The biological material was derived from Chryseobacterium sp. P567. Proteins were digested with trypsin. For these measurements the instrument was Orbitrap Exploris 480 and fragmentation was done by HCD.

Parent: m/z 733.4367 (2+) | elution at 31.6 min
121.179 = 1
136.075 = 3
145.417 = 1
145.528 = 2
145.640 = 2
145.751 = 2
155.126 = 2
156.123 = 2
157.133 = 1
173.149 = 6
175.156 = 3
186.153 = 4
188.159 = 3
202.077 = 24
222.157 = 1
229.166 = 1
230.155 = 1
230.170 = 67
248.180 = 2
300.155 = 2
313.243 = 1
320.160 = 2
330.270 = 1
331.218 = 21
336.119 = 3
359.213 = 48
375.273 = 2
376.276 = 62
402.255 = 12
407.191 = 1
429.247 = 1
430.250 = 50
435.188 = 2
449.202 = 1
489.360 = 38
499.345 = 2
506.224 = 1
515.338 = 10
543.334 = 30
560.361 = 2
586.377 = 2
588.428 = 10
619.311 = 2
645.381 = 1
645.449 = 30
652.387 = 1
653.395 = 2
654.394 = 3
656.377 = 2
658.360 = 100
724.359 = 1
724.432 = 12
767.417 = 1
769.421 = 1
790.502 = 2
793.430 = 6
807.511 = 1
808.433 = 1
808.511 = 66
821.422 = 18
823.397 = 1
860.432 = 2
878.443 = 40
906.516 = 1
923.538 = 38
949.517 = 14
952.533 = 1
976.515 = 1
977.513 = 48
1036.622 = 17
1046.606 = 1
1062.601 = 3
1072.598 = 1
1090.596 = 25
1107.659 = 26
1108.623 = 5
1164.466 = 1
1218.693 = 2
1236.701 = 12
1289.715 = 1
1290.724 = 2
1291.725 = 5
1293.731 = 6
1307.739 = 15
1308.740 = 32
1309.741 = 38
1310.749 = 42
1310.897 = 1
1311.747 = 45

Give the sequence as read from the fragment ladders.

Neutral precursor mass: 1464.859 Da, from m/z 733.4367 at charge 2+.

y series, C-terminal end first, starting from the mass of water plus a proton (19.018):
y1 376.276: +357.258 = K(+229.16)
y2 489.360: +113.084 = L/I
y3 588.428: +99.068 = V
y4 645.449: +57.021 = G
y5 808.511: +163.062 = Y
y6 923.538: +115.027 = D
y7 1036.622: +113.084 = L/I
y8 1107.659: +71.037 = A
Subtracting the last y ion from MH+: 358.21 = E with the terminal +229.16

b ladder from the N-terminus, baseline proton = 1.007:
b1 359.213: +358.206 = E with the terminal +229.16
b2 430.250: +71.037 = A
b3 543.334: +113.084 = L/I
b4 658.360: +115.026 = D
b5 821.422: +163.062 = Y
b6 878.443: +57.021 = G
b7 977.513: +99.070 = V
b8 1090.596: +113.083 = L/I
Subtracting water and the last b ion from MH+: 357.26 = K(+229.16)

[+229.1629]-EAIDYGVIK[+229.1629], calculated mass 1464.859 Da, is the peptide that was matched. These steps cannot tell L from I.

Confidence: 99%
Ion assignments:
b4 658.360
whole tag 230.170
y5 808.511
y1 376.276
b2 430.250
b1 359.213
b7 977.513
b6 878.443
y2 489.360
y6 923.538
y4 645.449
b3 543.334
y8 1107.659
b8 1090.596
a1 331.218
b5 821.422
y7 1036.622
a7 949.517
p-18(2+) 724.432
a2 402.255
a3 515.338
y3 588.428
a5 793.430
imm Y 136.075
a8 1062.601
internal DYG 336.119
internal YGV 320.160
internal DYGV 435.188
internal AID 300.155
b6-18 860.432
y6-17 906.516
internal IDYG 449.202